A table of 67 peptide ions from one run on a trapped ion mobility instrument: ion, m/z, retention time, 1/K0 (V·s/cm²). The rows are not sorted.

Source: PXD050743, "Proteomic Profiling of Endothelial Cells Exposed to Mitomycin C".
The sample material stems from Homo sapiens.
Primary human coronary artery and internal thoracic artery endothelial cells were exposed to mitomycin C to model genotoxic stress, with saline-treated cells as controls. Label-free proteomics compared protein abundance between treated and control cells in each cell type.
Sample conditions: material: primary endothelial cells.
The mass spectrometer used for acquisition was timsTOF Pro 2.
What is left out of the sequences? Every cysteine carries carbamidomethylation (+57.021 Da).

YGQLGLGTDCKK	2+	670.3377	13.0	1.034
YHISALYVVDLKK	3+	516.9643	32.6	0.824
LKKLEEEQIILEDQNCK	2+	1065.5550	21.4	1.211
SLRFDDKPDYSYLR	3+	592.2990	26.2	0.866
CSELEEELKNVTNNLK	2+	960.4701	44.5	1.218
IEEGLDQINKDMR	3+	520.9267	21.5	0.790
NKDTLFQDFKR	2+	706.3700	19.2	1.002
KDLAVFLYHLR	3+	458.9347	36.8	0.799
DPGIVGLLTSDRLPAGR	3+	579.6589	49.8	0.836
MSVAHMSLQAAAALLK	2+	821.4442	50.7	1.181
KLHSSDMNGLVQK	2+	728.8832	10.2	1.018
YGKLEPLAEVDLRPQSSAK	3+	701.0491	30.1	1.002
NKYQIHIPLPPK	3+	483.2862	27.3	0.861
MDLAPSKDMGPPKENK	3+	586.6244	14.9	0.896
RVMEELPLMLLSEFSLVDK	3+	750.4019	63.3	1.001
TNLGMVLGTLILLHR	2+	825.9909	61.3	1.168
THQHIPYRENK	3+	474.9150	6.1	0.802
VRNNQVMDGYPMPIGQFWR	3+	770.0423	51.2	0.929
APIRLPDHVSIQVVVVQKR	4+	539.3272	36.7	0.855
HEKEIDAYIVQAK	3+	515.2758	17.2	0.875
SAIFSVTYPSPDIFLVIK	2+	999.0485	62.2	1.208
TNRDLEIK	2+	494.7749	9.7	0.846
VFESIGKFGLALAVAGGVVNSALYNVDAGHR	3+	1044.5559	62.0	1.295
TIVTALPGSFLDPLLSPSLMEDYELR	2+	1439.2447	63.8	1.452
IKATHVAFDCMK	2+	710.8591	14.5	1.016
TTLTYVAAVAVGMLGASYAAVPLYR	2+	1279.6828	64.1	1.534
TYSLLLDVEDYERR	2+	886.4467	45.5	1.164
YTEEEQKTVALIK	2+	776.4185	18.8	1.089
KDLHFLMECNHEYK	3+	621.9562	18.0	0.903
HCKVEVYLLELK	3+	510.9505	33.8	0.821
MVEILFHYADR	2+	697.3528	39.4	1.028
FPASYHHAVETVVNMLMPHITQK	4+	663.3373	55.2	0.939
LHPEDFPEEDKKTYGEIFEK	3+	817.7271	28.0	0.981
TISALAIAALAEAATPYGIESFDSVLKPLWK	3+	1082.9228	64.1	1.304
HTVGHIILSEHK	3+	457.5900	9.4	0.776
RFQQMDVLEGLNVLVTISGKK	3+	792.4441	59.0	1.031
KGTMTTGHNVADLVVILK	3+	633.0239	38.3	0.880
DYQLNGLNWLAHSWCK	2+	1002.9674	55.0	1.268
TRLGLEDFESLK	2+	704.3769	35.7	1.005
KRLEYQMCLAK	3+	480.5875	14.5	0.800
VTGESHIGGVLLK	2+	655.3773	21.1	0.986
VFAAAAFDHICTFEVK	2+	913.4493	46.5	1.188
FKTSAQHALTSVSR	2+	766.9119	11.1	1.046
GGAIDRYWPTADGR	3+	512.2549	24.8	0.754
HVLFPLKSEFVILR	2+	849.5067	49.3	1.138
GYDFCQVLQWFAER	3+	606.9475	62.2	0.846
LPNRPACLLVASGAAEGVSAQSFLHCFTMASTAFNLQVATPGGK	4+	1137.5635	61.0	1.314
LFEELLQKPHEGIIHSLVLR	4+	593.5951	50.4	0.928
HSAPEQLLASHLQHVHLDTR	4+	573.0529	28.1	0.889
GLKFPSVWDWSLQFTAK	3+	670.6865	60.5	0.865
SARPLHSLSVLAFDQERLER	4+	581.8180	32.7	0.920
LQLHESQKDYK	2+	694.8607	8.0	1.001
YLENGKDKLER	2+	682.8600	8.2	0.997
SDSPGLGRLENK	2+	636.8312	12.3	0.951
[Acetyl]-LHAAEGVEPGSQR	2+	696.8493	20.1	0.989
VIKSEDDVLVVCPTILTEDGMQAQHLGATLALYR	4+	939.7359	58.3	1.163
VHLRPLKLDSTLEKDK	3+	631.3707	18.4	0.943
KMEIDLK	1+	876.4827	16.1	1.087
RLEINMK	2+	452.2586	13.3	0.825
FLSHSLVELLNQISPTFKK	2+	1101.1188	58.3	1.357
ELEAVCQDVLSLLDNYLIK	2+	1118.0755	64.0	1.269
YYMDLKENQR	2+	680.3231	14.1	0.979
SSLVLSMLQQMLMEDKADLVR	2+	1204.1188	62.7	1.379
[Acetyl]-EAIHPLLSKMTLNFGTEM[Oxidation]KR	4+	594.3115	44.3	0.839
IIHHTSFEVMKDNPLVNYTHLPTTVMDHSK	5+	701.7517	42.0	0.964
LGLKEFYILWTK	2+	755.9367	55.7	1.066
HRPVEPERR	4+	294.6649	2.7	0.646